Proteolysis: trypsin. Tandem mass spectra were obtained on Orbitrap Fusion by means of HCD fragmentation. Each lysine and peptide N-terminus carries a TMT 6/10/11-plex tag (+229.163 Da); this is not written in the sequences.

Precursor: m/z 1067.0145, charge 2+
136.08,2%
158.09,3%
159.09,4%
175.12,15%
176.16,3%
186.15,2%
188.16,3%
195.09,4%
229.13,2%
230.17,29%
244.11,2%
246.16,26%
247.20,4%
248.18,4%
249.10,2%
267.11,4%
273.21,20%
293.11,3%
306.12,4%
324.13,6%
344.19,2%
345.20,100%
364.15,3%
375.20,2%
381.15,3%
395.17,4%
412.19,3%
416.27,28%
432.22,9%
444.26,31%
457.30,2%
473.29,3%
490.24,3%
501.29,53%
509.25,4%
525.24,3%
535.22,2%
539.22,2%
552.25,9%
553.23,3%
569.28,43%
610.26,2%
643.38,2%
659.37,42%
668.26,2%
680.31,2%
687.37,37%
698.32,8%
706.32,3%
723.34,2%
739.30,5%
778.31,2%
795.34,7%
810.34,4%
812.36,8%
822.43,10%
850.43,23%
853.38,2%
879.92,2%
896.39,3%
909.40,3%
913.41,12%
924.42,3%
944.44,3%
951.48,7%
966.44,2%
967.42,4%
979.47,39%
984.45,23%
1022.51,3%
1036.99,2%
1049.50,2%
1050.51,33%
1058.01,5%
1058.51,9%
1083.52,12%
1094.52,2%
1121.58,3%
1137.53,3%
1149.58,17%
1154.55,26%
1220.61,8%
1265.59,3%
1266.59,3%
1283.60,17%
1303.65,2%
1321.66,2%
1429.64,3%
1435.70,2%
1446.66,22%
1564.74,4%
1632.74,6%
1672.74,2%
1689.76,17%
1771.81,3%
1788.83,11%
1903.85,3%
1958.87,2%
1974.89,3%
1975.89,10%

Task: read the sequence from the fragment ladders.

Since the precursor at m/z 1067.0145 has charge 2+, its neutral mass is 2132.014 Da.

y ions: C-terminus first, starting mass water plus a proton (19.018):
y1 175.12: +156.10 = R
y2 246.16: +71.04 = A
y3 375.20: +129.04 = E
y4 432.22: +57.02 = G
y5 569.28: +137.06 = H
y6 698.32: +129.04 = E
y7 812.36: +114.04 = N
y8 913.41: +101.05 = T
y9 984.45: +71.04 = A
y10 1083.52: +99.07 = V
y11 1154.55: +71.03 = A
y12 1283.60: +129.05 = E
y13 1446.66: +163.06 = Y
y14 1632.74: +186.08 = W
y15 1689.76: +57.02 = G
y16 1788.83: +99.07 = V
Last y -> MH+ (whole peptide): 344.19 = D with the terminal +229.16

Here is the b series, read from the N-terminus and starting from a proton (1.007):
b1 345.20: +344.19 = D with the terminal +229.16
b2 444.26: +99.06 = V
b3 501.29: +57.03 = G
b4 687.37: +186.08 = W
b5 850.43: +163.06 = Y
b6 979.47: +129.04 = E
b7 1050.51: +71.04 = A
b8 1149.58: +99.07 = V
b9 1220.61: +71.03 = A
b10 1321.66: +101.05 = T
b11 1435.70: +114.04 = N
b12 1564.74: +129.04 = E

The peptide matched here is DVGWYEAVATNEHGEAR; its mass is calculated as 2132.013 Da.

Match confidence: near certain
Peak assignments: 136.08 imm. Y; 158.09 y1-NH3; 159.09 imm. W; 175.12 y1; 195.09 HG internal; 229.13 y2-NH3; 230.17 cleaved tag; 244.11 GW internal; 246.16 y2; 249.10 EH-H2O internal; 267.11 EH internal; 293.11 YE internal; 306.12 EHG-H2O internal; 324.13 EHG internal; 345.20 b1; 364.15 YEA internal; 375.20 y3; 381.15 NEH internal; 395.17 HGEA internal; 416.27 a2; 432.22 y4; 444.26 b2; 473.29 a3; 501.29 b3; 552.25 y5-NH3; 569.28 y5; 659.37 a4; 680.31 y6-H2O; 687.37 b4; 698.32 y6; 795.34 y7-NH3; 812.36 y7; 822.43 a5; 850.43 b5; 879.92 b14++; 896.39 y8-NH3; 913.41 y8; 944.44 b15++; 951.48 a6; 966.44 y9-H2O; 967.42 y9-NH3; 979.47 b6; 984.45 y9; 1022.51 a7; 1050.51 b7; 1058.01 precursor-H2O++; 1058.51 precursor-NH3++; 1083.52 y10; 1121.58 a8; 1137.53 y11-NH3; 1149.58 b8; 1154.55 y11; 1220.61 b9; 1265.59 y12-H2O; 1266.59 y12-H2O iso1; 1283.60 y12; 1303.65 b10-H2O; 1321.66 b10; 1429.64 y13-NH3; 1435.70 b11; 1446.66 y13; 1564.74 b12; 1632.74 y14; 1672.74 y15-NH3; 1689.76 y15; 1771.81 y16-NH3; 1788.83 y16